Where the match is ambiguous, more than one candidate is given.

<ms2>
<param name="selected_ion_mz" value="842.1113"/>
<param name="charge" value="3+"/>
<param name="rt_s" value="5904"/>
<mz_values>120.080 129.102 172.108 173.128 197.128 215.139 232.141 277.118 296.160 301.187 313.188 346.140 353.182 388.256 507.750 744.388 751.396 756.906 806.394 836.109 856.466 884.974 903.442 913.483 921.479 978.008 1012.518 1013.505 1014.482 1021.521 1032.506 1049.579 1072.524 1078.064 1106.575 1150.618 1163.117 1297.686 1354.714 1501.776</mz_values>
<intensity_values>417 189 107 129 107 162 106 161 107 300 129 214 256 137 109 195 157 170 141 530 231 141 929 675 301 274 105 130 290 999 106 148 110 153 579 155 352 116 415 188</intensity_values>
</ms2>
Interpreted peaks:
  232.141 y2 +GR
  921.479 y8
  1049.579 y9 +K
  1150.618 y10 +T
  1297.686 y11 +F
  1354.714 y12 +G
  1501.776 y13 +F
  751.396 y13^2
  856.466 y15^2 +PL
  884.974 y16^2 +G
  913.483 y17^2 +G
  978.008 y18^2 +E
  1021.521 y19^2 +S
  1078.064 y20^2 +L
  1106.575 y21^2 +G
  1163.117 y22^2 +L
  313.188 b3 +QAL
  1012.518 y19-18^2
  296.160 b3-17
  353.182 b4-17
  172.108 a2
  836.109 p-18^3
  120.080 imm(F)
Rank 1: QALGLSEGGPLFGFTKSNELFVGR
Certainty: 99%
Mods: none
Explained intensity: 65%
Bond coverage: 15 of 23
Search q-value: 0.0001
Source protein: Photosystem II 22 kDa protein, chloroplastic (KIW84_052636, A0A0N7BU01)
Stretches of unproven order: Q1-A2, P10-L11, S17-V22, G23-R24

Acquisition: Species: Lathyrus oleraceus. The protease here was trypsin. The mass spectrometer was Orbitrap Eclipse.